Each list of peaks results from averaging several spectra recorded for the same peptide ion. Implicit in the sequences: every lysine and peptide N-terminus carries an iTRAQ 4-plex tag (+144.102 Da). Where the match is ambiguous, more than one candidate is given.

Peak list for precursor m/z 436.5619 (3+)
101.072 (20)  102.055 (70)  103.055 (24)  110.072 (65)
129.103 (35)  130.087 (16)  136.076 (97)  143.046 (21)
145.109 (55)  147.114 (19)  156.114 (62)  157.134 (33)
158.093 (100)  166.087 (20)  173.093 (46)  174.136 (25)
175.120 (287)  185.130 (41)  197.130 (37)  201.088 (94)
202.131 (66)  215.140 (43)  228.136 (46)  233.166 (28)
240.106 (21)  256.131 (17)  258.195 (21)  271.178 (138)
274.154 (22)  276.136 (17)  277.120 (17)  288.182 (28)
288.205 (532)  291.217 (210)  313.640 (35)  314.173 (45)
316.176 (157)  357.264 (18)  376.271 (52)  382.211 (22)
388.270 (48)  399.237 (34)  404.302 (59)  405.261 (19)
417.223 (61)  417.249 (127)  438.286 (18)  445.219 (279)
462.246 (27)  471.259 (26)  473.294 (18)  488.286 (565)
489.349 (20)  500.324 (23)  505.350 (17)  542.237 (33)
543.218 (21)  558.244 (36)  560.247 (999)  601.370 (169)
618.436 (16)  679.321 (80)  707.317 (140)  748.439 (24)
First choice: GNEDFLAEIR (99%)
Molecular formula: C54[13C]3H90N15[15N]O19 | Theoretical neutral mass: 1306.6639 Da | Backbone bonds with an ion: 9 of 9 | Order taken from the database: none
Annotation:
m/z 175.120: y_1
m/z 288.205: y_2
m/z 417.249: y_3
m/z 488.286: y_4
m/z 601.370: y_5
m/z 748.439: y_6
m/z 202.131: b_1
m/z 316.176: b_2
m/z 445.219: b_3
m/z 560.247: b_4
m/z 707.317: b_5
m/z 158.093: y_1-NH3
m/z 271.178: y_2-NH3
m/z 399.237: y_3-H2O
m/z 471.259: y_4-NH3
m/z 542.237: b_4-H2O
m/z 543.218: b_4-NH3
m/z 174.136: a_1
m/z 288.182: a_2
m/z 417.223: a_3
m/z 679.321: a_5
m/z 157.134: LA-CO internal
m/z 173.093: AE-CO internal
m/z 185.130: LA internal
m/z 201.088: AE internal
m/z 314.173: LAE internal
m/z 102.055: E immonium
m/z 145.109: cleaved tag

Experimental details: The origin of the sample is Plasmodium falciparum. The fragments were produced by HCD.